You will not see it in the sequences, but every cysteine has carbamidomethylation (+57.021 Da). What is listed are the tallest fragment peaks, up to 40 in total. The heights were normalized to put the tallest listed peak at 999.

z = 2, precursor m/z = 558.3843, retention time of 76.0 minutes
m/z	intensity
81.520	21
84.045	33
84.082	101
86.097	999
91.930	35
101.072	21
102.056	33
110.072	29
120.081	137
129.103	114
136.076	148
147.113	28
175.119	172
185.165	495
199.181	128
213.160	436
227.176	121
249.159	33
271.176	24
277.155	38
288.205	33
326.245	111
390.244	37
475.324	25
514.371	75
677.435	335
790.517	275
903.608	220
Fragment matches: {"175.119": "y1", "288.205": "y2", "514.371": "y4", "677.435": "y5", "790.517": "y6", "903.608": "y7", "213.160": "b2", "326.245": "b3", "271.176": "y2-NH3", "185.165": "a2", "199.181": "LL-CO internal", "227.176": "LL internal", "249.159": "LY-CO internal", "277.155": "LY internal", "86.097": "imm L/I", "136.076": "imm Y"}
Putative IDs:
1) VLLLYILLR (prob. 0.99)
Mods: none | Cleavages seen: 6 of 8 | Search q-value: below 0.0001 | Source protein: Syntaxin-binding protein 2 (Stxbp2, Q64324) | Location: 406-414 | Protein's organism: Mus musculus

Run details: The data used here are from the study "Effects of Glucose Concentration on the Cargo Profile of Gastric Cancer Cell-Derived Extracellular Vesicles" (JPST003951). Derived from Mus musculus. Conditions of this sample: strain: GAN-KP gastric cancer cells; material: extracellular vesicles from conditioned medium. Digestion enzyme: trypsin. These spectra were measured on Q Exactive.